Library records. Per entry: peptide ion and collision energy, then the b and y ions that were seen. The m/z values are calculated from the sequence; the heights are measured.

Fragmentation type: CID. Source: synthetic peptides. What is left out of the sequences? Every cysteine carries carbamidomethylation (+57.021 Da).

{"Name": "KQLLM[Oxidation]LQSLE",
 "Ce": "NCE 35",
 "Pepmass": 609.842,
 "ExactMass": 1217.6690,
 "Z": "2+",
 "masses": [257.161, 261.145, 348.177, 370.245, 372.228, 436.257, 476.235, 479.773, 483.329, 536.315, 589.319, 630.364, 736.355, 743.448, 849.439, 871.507, 958.539, 962.523, 1071.623, 1090.581],
 "heights": [2, 16, 17, 11, 2, 21, 17, 34, 39, 100, 34, 29, 23, 38, 13, 77, 43, 6, 40, 2],
 "ann": ["b2", "y2", "y3", "b3", "b6++", "b7++", "y4", "b8++", "b4", "b9++", "y5", "b5", "y6", "b6", "y7", "b7", "b8", "y8", "b9", "y9"]}

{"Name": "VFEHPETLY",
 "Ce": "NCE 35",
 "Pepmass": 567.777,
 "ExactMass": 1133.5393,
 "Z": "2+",
 "masses": [182.081, 247.144, 295.165, 376.187, 396.213, 477.240, 513.246, 622.308, 739.341, 759.367, 840.389, 888.410, 953.473, 1035.478],
 "heights": [23, 4, 7, 1, 2, 24, 10, 10, 5, 2, 13, 9, 100, 1],
 "ann": ["y1", "b2", "y2", "b3", "y3", "b8++", "b4", "y5", "b6", "y6", "b7", "y7", "b8", "y8"]}

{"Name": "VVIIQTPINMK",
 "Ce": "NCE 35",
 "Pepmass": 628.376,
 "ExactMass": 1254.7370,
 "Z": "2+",
 "masses": [199.144, 278.153, 312.228, 392.196, 416.223, 425.312, 472.765, 529.307, 553.371, 578.842, 602.333, 654.419, 703.381, 831.439, 864.555, 944.523, 978.598, 1057.607, 1109.639],
 "heights": [22, 6, 43, 8, 6, 37, 6, 82, 41, 4, 61, 24, 86, 100, 8, 67, 10, 55, 8],
 "ann": ["b2", "y2", "b3", "y3", "y7++", "b4", "y8++", "y9++", "b5", "y10++", "y5", "b6", "y6", "y7", "b8", "y8", "b9", "y9", "b10"]}

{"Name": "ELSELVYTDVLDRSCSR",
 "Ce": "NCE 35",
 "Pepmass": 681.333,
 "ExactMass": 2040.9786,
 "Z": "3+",
 "masses": [243.134, 262.151, 330.166, 333.161, 390.674, 422.182, 447.217, 496.751, 509.214, 554.264, 572.293, 604.788, 665.315, 671.361, 686.320, 735.854, 792.396, 834.424, 856.917, 890.925, 900.433],
 "heights": [2, 1, 6, 8, 4, 1, 4, 9, 5, 40, 3, 24, 3, 2, 13, 100, 48, 2, 11, 3, 41],
 "ann": ["b2", "y2", "b3", "y5++", "y6++", "y3", "y7++", "y8++", "y4", "y9++", "b5", "y10++", "y5", "b6", "y11++", "y12++", "y13++", "b7", "y14++", "b15++", "y15++"]}

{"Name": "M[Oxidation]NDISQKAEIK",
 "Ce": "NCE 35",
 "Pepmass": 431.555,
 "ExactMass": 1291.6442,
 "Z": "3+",
 "masses": [147.113, 230.642, 260.197, 262.086, 294.689, 358.719, 377.113, 389.239, 402.235, 417.195, 452.713, 458.777, 460.277, 490.197, 516.290, 517.235, 573.312, 573.777, 577.229, 588.372, 705.287, 716.430, 833.382, 1033.462],
 "heights": [7, 2, 81, 13, 11, 5, 21, 25, 54, 7, 11, 100, 26, 8, 58, 61, 53, 35, 2, 5, 4, 2, 1, 1],
 "ann": ["y1", "y4++", "y2", "b2", "y5++", "y6++", "b3", "y3", "y7++", "b7++", "b8++", "y8++", "y4", "b4", "y9++", "b9++", "y10++", "b10++", "b5", "y5", "b6", "y6", "b7", "b9"]}

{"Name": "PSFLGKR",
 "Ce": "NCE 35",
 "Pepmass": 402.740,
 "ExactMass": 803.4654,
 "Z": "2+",
 "masses": [175.119, 185.092, 237.163, 303.214, 310.698, 332.160, 354.214, 360.235, 445.245, 473.319, 502.266, 620.388, 630.361, 707.420],
 "heights": [44, 31, 2, 48, 28, 31, 44, 93, 19, 68, 5, 100, 12, 63],
 "ann": ["y1", "b2", "y4++", "y2", "y5++", "b3", "y6++", "y3", "b4", "y4", "b5", "y5", "b6", "y6"]}

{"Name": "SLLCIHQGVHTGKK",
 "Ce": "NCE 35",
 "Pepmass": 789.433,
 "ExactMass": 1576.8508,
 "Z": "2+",
 "masses": [275.208, 314.207, 332.229, 426.723, 433.277, 455.234, 474.238, 496.275, 552.817, 570.336, 573.298, 587.322, 623.822, 632.833, 652.332, 669.404, 689.375, 716.380, 724.381, 726.426, 745.917, 852.440, 854.484, 909.461, 991.543, 1008.530, 1104.627, 1145.588, 1246.636, 1264.658, 1303.658, 1377.742],
 "heights": [2, 5, 6, 2, 16, 1, 9, 10, 11, 27, 3, 6, 14, 22, 8, 5, 40, 100, 27, 59, 9, 30, 22, 7, 66, 31, 16, 21, 8, 11, 3, 2],
 "ann": ["y2", "b3", "y3", "b7++", "y4", "b8++", "b4", "y9++", "y10++", "y5", "b10++", "b5", "b11++", "y11++", "b12++", "y6", "y12++", "b13++", "b6", "y7", "y13++", "b7", "y8", "b8", "y9", "b9", "y10", "b10", "b11", "y11", "b12", "y12"]}

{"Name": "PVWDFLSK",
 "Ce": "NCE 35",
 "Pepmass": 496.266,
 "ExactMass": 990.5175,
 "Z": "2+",
 "masses": [197.128, 234.145, 347.229, 383.208, 609.324, 645.303, 758.387, 795.404, 845.419, 894.472],
 "heights": [17, 4, 2, 5, 8, 2, 2, 100, 2, 11],
 "ann": ["b2", "y2", "y3", "b3", "y5", "b5", "b6", "y6", "b7", "y7"]}

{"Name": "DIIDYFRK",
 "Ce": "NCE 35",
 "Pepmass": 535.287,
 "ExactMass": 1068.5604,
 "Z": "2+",
 "masses": [229.118, 303.214, 307.176, 342.202, 364.690, 421.232, 450.282, 457.229, 477.774, 613.346, 620.293, 728.373, 841.457, 923.462],
 "heights": [33, 4, 7, 7, 5, 100, 17, 10, 45, 48, 2, 82, 50, 7],
 "ann": ["b2", "y2", "y4++", "b3", "y5++", "y6++", "y3", "b4", "y7++", "y4", "b5", "y5", "y6", "b7"]}

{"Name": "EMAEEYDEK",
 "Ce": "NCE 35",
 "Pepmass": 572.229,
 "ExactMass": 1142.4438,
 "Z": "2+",
 "masses": [261.090, 276.155, 332.127, 391.182, 406.669, 442.188, 461.170, 554.246, 590.213, 683.288, 753.276, 812.331, 868.303, 883.368, 997.346, 1014.408],
 "heights": [3, 6, 1, 31, 2, 19, 1, 100, 3, 80, 1, 25, 7, 20, 4, 2],
 "ann": ["b2", "y2", "b3", "y3", "y6++", "y7++", "b4", "y4", "b5", "y5", "b6", "y6", "b7", "y7", "b8", "y8"]}

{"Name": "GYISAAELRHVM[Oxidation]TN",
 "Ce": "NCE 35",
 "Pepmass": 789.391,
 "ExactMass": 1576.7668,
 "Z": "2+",
 "masses": [334.176, 381.144, 421.208, 443.732, 480.212, 492.245, 543.772, 549.788, 579.290, 599.322, 617.271, 622.806, 672.840, 679.348, 692.325, 723.364, 760.880, 773.372, 805.409, 886.456, 961.510, 1015.499, 1086.536, 1098.569, 1157.573, 1197.637, 1244.605],
 "heights": [4, 11, 5, 4, 4, 5, 4, 9, 5, 28, 21, 23, 100, 18, 19, 84, 23, 56, 2, 26, 40, 19, 25, 25, 12, 56, 12],
 "ann": ["b3", "y3", "b4", "y7++", "y4", "b5", "y9++", "b10++", "y10++", "b11++", "y5", "y11++", "b12++", "y12++", "b7", "b13++", "y13++", "y6", "b8", "y7", "b9", "y8", "y9", "b10", "y10", "b11", "y11"]}

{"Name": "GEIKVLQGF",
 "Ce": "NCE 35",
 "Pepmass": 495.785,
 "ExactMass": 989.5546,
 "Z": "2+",
 "masses": [166.086, 187.071, 223.108, 300.155, 351.166, 384.734, 402.753, 413.245, 428.250, 464.250, 467.274, 527.319, 563.319, 640.403, 691.414, 768.461, 804.498, 825.483],
 "heights": [20, 6, 55, 9, 27, 3, 10, 11, 5, 12, 6, 9, 10, 39, 22, 100, 20, 20],
 "ann": ["y1", "b2", "y2", "b3", "y3", "b7++", "y7++", "b8++", "b4", "y4", "y8++", "b5", "y5", "b6", "y6", "b7", "y7", "b8"]}

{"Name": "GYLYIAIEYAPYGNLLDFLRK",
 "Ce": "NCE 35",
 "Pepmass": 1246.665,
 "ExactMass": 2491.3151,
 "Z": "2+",
 "masses": [497.239, 563.366, 610.324, 619.848, 678.393, 681.361, 785.425, 791.477, 794.445, 904.561, 906.488, 923.487, 942.007, 998.549, 1018.604, 1075.626, 1080.080, 1086.551, 1136.622, 1157.588, 1173.612, 1218.154, 1238.689, 1335.742, 1406.779, 1417.704, 1569.842, 1698.885, 1811.969, 1883.006, 1929.963, 1996.090],
 "heights": [2, 13, 1, 2, 3, 12, 1, 1, 7, 4, 2, 5, 1, 7, 5, 6, 3, 4, 6, 16, 2, 39, 2, 100, 30, 2, 25, 32, 10, 13, 4, 4],
 "ann": ["b4", "y4", "b5", "y10++", "y5", "b6", "y13++", "y6", "b7", "y7", "y15++", "b8", "y16++", "y17++", "y8", "y9", "y18++", "b9", "y19++", "b10", "b20++", "y20++", "y10", "y11", "y12", "b12", "y13", "y14", "y15", "y16", "b17", "y17"]}

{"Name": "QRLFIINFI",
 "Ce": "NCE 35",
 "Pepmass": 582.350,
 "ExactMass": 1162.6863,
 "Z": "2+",
 "masses": [279.170, 285.167, 329.705, 386.247, 393.213, 398.251, 443.269, 506.297, 516.803, 545.319, 619.381, 658.404, 766.450, 771.488, 879.534, 885.531, 1032.599],
 "heights": [16, 5, 1, 2, 21, 1, 11, 15, 100, 8, 5, 19, 1, 41, 2, 17, 6],
 "ann": ["y2", "b2", "b5++", "b6++", "y3", "b3", "b7++", "y4", "b8++", "b4", "y5", "b5", "y6", "b6", "y7", "b7", "b8"]}